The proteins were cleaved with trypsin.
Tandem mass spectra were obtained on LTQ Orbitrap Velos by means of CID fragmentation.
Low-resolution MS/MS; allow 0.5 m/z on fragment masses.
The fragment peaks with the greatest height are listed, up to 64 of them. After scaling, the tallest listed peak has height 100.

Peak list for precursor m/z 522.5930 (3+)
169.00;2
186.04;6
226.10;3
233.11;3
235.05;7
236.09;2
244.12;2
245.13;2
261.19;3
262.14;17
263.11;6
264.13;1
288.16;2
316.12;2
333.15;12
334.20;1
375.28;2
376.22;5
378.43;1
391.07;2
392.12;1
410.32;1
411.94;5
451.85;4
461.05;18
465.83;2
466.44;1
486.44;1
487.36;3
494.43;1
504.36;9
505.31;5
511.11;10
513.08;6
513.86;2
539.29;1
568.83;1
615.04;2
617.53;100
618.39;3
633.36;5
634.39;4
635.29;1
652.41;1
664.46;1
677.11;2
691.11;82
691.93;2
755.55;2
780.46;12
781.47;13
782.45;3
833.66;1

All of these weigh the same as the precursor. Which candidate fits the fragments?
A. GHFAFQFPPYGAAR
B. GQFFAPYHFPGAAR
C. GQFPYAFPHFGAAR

GQFPYAFPHFGAAR, candidate C.

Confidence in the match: 99%
Interpreted peaks: 261.19: y5^2; 451.85: y8^2 +FPH; 487.36: y9^2 +A; 617.53: y11^2 +PY; 691.11: y12^2 +F; 461.05: y12^3; 186.04: b2 +GQ; 333.15: b3 +F; 504.36: y5-NH3; 169.00: b2-NH3